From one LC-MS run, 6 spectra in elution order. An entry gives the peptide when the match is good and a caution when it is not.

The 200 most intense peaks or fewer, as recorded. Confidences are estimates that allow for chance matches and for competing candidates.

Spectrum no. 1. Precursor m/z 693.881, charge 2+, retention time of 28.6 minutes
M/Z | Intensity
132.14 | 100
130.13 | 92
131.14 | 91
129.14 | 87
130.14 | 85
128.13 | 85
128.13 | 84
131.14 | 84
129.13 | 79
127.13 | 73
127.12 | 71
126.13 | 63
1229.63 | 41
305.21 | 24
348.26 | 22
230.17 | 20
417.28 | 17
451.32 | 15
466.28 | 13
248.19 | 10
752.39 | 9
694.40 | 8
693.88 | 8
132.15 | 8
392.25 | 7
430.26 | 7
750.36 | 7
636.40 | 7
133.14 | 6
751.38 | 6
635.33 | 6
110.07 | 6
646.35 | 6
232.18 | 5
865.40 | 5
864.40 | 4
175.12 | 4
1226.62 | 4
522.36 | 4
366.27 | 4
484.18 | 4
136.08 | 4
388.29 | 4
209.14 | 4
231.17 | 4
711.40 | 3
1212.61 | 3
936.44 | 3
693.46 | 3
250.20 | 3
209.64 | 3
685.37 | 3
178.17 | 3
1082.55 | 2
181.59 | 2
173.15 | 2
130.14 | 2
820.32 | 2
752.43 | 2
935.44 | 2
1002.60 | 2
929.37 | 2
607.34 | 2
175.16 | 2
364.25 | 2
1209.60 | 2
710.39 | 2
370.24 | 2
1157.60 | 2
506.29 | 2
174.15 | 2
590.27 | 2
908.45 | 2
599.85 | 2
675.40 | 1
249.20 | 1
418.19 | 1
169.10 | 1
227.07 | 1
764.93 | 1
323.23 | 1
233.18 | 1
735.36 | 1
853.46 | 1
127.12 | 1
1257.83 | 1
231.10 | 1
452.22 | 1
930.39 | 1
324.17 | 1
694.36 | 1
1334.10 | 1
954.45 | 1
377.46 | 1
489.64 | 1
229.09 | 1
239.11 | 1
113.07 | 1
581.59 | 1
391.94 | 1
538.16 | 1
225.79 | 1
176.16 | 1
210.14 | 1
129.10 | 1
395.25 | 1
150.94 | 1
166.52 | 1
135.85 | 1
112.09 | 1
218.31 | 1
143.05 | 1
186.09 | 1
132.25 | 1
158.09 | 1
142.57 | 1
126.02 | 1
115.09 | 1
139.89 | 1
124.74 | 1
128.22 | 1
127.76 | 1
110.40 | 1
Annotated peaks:
451.32  y1 +K(+304.21)
522.36  y2 +A
636.40  y3 +N
392.25  b1 +(+304.21)-S
506.29  b2 +N
635.33  b3 +E
750.36  b4 +D
864.40  b5 +N
935.44  b6 +A
364.25  a1
607.34  a3
305.21  tag ion
126.13  reporter ion
127.12  reporter ion
127.12  reporter ion
127.13  reporter ion
128.13  reporter ion
128.13  reporter ion
129.13  reporter ion
129.14  reporter ion
130.13  reporter ion
130.14  reporter ion
130.14  reporter ion
131.14  reporter ion
131.14  reporter ion
132.14  reporter ion
132.15  reporter ion
133.14  reporter ion
865.40  b5 13C
936.44  b6 13C
What it could be:
1. (+304.21)-SNEDNAK(+304.21) at M+1 98%

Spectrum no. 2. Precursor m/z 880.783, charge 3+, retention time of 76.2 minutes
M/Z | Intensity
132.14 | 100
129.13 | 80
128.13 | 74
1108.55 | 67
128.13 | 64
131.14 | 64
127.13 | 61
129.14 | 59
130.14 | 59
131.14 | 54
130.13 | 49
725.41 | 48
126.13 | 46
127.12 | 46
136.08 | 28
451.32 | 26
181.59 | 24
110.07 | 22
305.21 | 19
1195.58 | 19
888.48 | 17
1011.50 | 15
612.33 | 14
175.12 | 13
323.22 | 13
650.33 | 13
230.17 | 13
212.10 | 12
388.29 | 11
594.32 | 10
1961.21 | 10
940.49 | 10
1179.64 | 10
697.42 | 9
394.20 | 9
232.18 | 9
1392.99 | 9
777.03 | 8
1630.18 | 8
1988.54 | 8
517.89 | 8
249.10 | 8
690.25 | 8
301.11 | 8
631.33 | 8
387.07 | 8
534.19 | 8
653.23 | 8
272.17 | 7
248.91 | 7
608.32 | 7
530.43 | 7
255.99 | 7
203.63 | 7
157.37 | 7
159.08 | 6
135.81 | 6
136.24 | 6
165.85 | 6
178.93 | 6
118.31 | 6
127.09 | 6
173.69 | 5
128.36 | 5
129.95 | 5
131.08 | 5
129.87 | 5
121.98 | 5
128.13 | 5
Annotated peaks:
175.12  y1 +R
272.17  y2 +P
1011.50  y10
1108.55  y11 +P
1195.58  y12 +S
612.33  b3 +(+304.21)-GYS
725.41  b4 +L
888.48  b5 +Y
594.32  b3-H2O
697.42  a4
212.10  internal PGG
136.08  immonium Y
305.21  tag ion
126.13  reporter ion
127.12  reporter ion
127.13  reporter ion
128.13  reporter ion
128.13  reporter ion
128.13  reporter ion
129.13  reporter ion
129.14  reporter ion
130.13  reporter ion
130.14  reporter ion
131.14  reporter ion
131.14  reporter ion
132.14  reporter ion
What it could be:
1. (+304.21)-GYSLYTGGTGALSPGGPQAQNSPR 90%

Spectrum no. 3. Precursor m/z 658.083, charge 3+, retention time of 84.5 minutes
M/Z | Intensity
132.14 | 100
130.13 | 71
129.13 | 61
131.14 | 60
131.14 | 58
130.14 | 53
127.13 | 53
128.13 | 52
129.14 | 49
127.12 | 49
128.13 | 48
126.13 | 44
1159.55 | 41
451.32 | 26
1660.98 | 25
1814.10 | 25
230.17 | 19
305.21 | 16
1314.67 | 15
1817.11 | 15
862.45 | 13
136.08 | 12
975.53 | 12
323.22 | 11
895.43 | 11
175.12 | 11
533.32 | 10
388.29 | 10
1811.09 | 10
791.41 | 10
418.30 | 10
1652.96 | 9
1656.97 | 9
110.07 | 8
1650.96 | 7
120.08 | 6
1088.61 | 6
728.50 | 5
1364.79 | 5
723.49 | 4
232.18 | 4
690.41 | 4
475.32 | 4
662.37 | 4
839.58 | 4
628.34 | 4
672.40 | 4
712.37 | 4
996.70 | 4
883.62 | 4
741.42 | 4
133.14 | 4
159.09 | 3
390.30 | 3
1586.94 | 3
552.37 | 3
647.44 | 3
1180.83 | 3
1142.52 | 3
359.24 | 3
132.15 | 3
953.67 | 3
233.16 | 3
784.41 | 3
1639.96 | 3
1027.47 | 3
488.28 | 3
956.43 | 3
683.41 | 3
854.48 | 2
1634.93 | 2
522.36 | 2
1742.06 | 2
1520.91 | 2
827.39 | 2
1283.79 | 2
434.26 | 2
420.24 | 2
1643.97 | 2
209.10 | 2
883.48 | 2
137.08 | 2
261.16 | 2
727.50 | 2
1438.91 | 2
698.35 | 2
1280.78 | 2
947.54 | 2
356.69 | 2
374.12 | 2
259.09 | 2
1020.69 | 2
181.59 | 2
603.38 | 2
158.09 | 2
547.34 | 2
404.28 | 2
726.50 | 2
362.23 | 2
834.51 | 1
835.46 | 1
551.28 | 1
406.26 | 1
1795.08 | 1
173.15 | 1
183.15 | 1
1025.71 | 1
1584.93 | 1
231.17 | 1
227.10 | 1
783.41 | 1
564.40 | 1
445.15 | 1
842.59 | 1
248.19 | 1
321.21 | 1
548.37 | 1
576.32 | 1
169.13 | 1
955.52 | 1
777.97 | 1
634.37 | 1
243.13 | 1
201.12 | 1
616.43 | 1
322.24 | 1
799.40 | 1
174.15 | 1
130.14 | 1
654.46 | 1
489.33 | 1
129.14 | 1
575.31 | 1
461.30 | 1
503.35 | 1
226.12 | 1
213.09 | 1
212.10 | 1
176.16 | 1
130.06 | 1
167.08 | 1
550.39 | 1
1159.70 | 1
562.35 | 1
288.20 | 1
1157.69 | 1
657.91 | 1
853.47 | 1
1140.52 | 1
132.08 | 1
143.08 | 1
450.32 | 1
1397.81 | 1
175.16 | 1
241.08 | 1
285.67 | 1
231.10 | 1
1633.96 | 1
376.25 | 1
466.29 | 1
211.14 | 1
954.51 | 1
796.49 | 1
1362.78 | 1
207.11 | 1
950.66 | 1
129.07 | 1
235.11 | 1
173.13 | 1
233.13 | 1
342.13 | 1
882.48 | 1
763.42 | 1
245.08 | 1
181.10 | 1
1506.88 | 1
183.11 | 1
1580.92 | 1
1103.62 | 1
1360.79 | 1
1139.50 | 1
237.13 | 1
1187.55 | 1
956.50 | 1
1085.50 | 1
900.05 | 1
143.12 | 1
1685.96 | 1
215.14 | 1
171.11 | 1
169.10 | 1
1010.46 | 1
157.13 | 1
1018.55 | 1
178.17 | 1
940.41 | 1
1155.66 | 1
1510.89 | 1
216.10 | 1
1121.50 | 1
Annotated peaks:
451.32  y1 +K(+304.21)
883.62  y2 +K(+304.21)
996.70  y3 +L
1180.83  y5 +AL
1438.91  y7 +EE
418.30  b1 +(+304.21)-L
533.32  b2 +D
662.37  b3 +E
791.41  b4 +E
862.45  b5 +A
975.53  b6 +L
1088.61  b7 +L
1520.91  b8 +K(+304.21)
390.30  a1
634.37  a3
763.42  a4
947.54  a6
374.12  internal DEE
445.15  internal DEEA
305.21  tag ion
126.13  reporter ion
127.12  reporter ion
127.13  reporter ion
128.13  reporter ion
128.13  reporter ion
129.13  reporter ion
129.14  reporter ion
129.14  reporter ion
130.13  reporter ion
130.14  reporter ion
130.14  reporter ion
131.14  reporter ion
131.14  reporter ion
132.14  reporter ion
132.15  reporter ion
133.14  reporter ion
What it could be:
1. (+304.21)-LDEEALLK(+304.21)K(+304.21) at M+1 99%

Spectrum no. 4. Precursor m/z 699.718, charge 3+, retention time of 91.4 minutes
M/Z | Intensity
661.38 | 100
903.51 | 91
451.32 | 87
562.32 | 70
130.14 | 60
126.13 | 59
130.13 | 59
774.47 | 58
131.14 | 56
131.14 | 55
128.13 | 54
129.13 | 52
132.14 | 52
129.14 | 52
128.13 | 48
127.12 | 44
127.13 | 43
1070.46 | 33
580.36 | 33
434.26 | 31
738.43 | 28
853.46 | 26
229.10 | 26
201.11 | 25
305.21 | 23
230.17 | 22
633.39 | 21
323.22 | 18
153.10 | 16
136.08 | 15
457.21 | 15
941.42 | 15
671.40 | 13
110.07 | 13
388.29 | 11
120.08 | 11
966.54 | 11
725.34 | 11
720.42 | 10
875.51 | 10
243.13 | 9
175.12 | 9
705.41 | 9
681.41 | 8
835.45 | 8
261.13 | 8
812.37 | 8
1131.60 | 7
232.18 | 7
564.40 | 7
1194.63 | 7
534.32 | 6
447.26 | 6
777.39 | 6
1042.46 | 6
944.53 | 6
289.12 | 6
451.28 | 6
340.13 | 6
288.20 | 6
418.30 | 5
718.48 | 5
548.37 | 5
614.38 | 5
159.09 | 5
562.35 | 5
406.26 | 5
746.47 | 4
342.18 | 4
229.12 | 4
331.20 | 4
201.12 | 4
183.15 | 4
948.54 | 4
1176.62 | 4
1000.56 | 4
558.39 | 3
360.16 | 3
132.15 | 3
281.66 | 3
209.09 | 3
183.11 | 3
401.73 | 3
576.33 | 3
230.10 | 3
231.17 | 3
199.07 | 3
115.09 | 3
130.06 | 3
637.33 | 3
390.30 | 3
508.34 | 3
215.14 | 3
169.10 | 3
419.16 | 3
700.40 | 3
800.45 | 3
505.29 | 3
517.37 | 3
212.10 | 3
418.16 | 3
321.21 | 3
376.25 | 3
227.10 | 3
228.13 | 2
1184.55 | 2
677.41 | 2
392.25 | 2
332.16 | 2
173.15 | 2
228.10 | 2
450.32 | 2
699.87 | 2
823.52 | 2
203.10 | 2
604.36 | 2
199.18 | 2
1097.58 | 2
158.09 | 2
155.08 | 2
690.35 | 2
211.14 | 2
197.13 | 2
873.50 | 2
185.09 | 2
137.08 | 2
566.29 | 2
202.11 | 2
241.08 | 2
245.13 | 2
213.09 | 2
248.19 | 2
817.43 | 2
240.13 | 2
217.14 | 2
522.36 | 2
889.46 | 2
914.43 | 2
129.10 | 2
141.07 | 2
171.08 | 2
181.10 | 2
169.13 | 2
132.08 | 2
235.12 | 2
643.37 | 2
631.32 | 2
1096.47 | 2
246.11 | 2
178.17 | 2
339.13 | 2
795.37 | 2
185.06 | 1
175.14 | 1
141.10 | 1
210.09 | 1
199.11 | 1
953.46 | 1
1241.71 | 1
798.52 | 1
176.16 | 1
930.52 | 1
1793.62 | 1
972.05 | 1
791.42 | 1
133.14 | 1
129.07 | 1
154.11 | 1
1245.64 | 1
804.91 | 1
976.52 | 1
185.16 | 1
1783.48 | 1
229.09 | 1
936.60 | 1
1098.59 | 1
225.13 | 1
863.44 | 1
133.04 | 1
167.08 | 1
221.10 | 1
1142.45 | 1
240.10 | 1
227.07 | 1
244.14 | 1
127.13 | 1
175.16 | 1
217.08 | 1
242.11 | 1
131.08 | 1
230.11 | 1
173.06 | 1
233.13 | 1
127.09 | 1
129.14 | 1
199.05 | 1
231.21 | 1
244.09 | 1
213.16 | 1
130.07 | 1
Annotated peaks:
451.32  y1 +K(+304.21)
580.36  y2 +E
681.41  y3 +T
738.43  y4 +G
853.46  y5 +N(+0.98)
966.54  y6 +L
1097.58  y7 +M
1194.63  y8 +P
434.26  b1 +(+304.21)-E
562.32  b2 +Q
661.38  b3 +V
774.47  b4 +L
903.51  b5 +E
1000.56  b6 +P
1131.60  b7 +M
562.35  y2-H2O
720.42  y4-H2O
835.45  y5-H2O
948.54  y6-H2O
1176.62  y8-H2O
643.37  b3-H2O
406.26  a1
534.32  a2
633.39  a3
746.47  a4
875.51  a5
173.06  internal N(+0.98)G
185.16  internal VL-CO
199.11  internal EP-CO
201.11  internal PM-CO
201.12  internal LN(+0.98)-CO
209.09  internal EP-H2O
213.16  internal VL
215.14  internal LE-CO
217.14  internal ML-CO
227.10  internal EP
228.13  internal QV
229.10  internal PM
229.12  internal LN(+0.98)
243.13  internal LE
245.13  internal ML
342.18  internal PML
360.16  internal MLN(+0.98)
457.21  internal PMLN(+0.98)
305.21  tag ion
126.13  reporter ion
127.12  reporter ion
127.13  reporter ion
127.13  reporter ion
128.13  reporter ion
128.13  reporter ion
129.13  reporter ion
129.14  reporter ion
129.14  reporter ion
130.13  reporter ion
130.14  reporter ion
131.14  reporter ion
131.14  reporter ion
132.14  reporter ion
132.15  reporter ion
133.14  reporter ion
202.11  internal PM-CO 13C
230.10  internal PM 13C
244.14  internal LE 13C
What it could be:
1. (+304.21)-EQVLEPMLN(+0.98)GTEK(+304.21) 99%

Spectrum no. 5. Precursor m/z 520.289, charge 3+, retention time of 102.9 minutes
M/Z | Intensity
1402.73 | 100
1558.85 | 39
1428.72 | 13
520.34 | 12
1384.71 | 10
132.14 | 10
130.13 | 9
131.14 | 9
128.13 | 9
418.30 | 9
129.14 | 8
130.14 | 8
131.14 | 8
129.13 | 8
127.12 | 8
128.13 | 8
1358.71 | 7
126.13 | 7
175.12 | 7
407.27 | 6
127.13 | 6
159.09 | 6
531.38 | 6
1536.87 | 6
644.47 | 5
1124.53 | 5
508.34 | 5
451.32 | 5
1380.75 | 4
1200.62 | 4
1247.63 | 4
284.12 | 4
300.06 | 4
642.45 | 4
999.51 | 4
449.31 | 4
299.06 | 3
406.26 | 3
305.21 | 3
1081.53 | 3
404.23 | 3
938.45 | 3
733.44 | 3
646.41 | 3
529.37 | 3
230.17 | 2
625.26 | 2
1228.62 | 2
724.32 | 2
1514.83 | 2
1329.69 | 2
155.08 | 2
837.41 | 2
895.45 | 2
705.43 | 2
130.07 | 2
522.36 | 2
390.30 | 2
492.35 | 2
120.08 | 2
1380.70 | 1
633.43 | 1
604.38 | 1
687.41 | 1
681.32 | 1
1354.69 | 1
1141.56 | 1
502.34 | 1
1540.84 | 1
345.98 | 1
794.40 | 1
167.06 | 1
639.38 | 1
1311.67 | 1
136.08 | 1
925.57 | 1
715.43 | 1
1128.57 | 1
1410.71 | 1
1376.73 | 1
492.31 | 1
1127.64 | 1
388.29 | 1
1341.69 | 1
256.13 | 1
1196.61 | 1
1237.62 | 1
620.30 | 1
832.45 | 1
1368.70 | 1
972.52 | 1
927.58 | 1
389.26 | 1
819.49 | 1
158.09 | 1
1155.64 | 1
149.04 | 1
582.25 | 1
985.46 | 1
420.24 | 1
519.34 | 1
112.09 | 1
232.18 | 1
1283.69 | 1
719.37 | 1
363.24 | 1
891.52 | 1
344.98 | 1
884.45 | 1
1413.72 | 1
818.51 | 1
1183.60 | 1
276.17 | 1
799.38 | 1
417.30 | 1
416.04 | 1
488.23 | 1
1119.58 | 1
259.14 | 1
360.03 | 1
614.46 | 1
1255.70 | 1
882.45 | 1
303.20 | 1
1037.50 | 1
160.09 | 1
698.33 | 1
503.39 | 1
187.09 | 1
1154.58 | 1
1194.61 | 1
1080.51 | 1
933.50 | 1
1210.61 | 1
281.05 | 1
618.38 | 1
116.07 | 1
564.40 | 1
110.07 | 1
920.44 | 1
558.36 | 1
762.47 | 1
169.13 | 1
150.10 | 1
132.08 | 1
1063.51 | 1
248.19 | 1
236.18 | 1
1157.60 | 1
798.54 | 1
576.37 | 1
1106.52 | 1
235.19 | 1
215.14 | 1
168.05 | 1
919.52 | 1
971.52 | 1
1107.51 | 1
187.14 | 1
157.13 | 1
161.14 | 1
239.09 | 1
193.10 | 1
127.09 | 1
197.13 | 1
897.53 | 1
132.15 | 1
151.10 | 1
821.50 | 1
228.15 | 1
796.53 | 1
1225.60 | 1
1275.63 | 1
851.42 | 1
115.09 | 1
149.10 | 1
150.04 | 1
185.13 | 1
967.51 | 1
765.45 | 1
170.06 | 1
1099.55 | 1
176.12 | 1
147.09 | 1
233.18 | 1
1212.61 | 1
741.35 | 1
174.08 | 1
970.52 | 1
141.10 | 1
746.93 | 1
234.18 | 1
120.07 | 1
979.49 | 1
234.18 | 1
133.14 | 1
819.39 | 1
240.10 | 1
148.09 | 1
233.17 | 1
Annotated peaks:
175.12  y1 +R
276.17  y2 +T
404.23  y3 +Q
741.35  y6 +VSE(+21.98)
1141.56  y9 +WTL
418.30  b1 +(+304.21)-L
604.38  b2 +W
705.43  b3 +T
818.51  b4 +L
1155.64  b7 +VSE(+21.98)
1283.69  b8 +Q
158.09  y1-NH3
259.14  y2-NH3
625.26  y5-NH3
724.32  y6-NH3
837.41  y7-NH3
938.45  y8-NH3
1124.53  y9-NH3
687.41  b3-H2O
390.30  a1
1127.64  a7
1255.70  a8
1558.85  parent
112.09  immonium R-NH3
159.09  immonium W
305.21  tag ion
126.13  reporter ion
127.12  reporter ion
127.13  reporter ion
128.13  reporter ion
128.13  reporter ion
129.13  reporter ion
129.14  reporter ion
130.13  reporter ion
130.14  reporter ion
131.14  reporter ion
131.14  reporter ion
132.14  reporter ion
132.15  reporter ion
133.14  reporter ion
160.09  immonium W 13C
176.12  y1 13C
What it could be:
1. (+304.21)-LWTLVSEQTR with a sodium ion in place of a proton (+21.982 Da) (unlocalised) 40%

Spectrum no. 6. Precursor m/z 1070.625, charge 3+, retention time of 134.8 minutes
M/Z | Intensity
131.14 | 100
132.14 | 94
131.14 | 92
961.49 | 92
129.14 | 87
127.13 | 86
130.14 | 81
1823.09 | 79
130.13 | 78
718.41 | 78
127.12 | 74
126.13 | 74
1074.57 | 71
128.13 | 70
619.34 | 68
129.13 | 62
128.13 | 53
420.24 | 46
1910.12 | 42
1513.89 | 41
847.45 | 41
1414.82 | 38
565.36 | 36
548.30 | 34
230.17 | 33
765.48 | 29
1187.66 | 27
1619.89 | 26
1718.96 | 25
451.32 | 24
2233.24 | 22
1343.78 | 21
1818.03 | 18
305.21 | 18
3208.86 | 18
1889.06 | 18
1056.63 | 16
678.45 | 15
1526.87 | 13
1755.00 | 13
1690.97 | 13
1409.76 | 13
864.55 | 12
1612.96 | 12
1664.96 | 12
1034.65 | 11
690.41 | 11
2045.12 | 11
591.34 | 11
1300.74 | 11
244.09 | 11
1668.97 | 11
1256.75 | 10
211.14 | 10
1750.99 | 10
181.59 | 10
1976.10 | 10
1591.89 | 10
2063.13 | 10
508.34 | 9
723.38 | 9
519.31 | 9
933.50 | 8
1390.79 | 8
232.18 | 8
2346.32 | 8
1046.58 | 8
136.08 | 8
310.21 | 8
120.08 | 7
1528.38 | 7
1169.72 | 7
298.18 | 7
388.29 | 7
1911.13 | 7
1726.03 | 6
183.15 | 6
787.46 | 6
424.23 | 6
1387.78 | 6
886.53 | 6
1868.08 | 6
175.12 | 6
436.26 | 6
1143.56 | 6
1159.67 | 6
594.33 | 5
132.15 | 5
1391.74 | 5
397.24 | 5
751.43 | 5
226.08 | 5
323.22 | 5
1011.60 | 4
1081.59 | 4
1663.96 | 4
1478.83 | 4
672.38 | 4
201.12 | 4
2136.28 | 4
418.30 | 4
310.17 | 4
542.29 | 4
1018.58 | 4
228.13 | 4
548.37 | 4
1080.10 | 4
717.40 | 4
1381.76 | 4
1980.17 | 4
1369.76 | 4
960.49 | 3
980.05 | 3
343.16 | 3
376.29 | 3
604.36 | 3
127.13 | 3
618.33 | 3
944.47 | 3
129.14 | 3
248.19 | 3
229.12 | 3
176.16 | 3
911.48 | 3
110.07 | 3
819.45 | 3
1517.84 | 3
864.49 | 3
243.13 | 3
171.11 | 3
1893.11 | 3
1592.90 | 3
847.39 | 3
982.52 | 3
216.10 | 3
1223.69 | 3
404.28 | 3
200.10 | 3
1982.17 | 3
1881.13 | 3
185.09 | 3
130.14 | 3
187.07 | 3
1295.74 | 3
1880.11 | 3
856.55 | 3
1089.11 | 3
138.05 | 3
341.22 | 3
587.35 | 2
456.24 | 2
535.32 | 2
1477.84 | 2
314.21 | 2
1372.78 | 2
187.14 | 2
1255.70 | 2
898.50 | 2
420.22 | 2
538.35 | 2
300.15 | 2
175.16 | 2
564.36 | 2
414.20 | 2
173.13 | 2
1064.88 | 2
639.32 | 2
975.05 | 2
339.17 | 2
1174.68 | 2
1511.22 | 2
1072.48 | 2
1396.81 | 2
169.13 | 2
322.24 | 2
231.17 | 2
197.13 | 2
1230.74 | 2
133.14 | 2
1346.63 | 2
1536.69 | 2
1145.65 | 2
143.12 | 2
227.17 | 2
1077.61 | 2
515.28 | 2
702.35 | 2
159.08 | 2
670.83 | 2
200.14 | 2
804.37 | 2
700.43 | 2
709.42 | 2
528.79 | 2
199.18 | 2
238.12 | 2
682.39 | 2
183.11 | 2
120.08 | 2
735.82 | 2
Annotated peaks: no ion series assigned
What it could be: none found

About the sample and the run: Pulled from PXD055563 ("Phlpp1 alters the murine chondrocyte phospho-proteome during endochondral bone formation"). The material is from Mus musculus. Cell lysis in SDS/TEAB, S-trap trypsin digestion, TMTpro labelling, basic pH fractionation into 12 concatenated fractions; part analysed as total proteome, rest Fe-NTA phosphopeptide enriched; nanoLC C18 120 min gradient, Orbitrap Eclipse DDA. Experimental condition: material: chondrocytes; extract: total protein (unenriched); fraction: 07. Digestion was done with trypsin.